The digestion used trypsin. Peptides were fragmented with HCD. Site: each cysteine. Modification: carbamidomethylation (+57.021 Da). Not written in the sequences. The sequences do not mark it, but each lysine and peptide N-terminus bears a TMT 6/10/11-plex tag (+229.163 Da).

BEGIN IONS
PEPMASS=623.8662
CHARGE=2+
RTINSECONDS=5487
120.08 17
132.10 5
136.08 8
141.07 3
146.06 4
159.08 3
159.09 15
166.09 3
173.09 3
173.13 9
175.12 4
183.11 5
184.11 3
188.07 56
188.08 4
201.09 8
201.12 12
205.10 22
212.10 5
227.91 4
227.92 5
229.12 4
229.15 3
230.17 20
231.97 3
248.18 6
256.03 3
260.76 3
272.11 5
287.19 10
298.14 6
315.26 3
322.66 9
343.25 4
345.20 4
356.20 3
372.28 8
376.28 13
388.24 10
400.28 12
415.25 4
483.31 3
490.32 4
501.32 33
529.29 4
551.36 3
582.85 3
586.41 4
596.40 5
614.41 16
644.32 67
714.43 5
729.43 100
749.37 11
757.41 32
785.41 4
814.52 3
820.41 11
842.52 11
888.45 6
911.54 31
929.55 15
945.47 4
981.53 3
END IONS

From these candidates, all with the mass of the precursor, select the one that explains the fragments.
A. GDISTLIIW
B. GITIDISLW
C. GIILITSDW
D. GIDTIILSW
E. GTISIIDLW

It's B: GITIDISLW. Matched fragment ions of the b and y series: 3 for A, 8 for B, 3 for C, 5 for D and 6 for E.

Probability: 99%
Peak annotations:
immonium W	159.09
y1	205.10
tag ion	230.17
b1	287.19
a2	372.28
b2	400.28
b3-H2O	483.31
b3	501.32
a4	586.41
b4-H2O	596.40
b4	614.41
b5	729.43
a6	814.52
b6	842.52
b7-H2O	911.54
b7	929.55